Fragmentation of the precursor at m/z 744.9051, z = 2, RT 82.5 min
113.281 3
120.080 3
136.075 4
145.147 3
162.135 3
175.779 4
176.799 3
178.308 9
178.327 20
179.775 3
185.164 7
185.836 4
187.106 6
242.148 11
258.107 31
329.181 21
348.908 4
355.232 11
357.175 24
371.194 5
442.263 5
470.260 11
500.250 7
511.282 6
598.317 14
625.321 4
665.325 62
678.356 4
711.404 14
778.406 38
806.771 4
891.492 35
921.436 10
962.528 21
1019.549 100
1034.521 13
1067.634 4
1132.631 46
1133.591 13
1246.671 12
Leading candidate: AADVLGALIPYTER, probability 99%
Molecular formula: C67H109N17O21
Calculated mass: 1487.7984 Da
Error: -1.8 ppm
Intensity explained: 75%
Bonds covered: 7 of 13
Fragment matches:
- y5, 665.33
- y6, 778.41
- y7, 891.49
- y8, 962.53
- y9, 1019.55
- y10, 1132.63
- b3, 258.11
- b4, 357.18
- b5, 470.26
- b7, 598.32
- b8, 711.40
- a4, 329.18
- a5, 442.26
- internal-LGA, 242.15
- internal-LGAL, 355.23
- immonium Y, 136.08

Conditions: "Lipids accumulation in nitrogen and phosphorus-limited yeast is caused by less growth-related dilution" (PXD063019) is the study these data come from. The study covers Yarrowia lipolytica and Rhodotorula toruloides. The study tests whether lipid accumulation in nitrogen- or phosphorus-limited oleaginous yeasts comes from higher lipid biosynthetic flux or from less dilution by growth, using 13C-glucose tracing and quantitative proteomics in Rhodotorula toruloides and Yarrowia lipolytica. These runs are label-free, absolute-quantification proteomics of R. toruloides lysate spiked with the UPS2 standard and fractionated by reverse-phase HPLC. Recorded for this sample: strain: IFO0880; material: cells; method: label-free data-dependent acquisition, Orbitrap Fusion Lumos. Digestion of the proteins employed trypsin. The fragmentation method was HCD.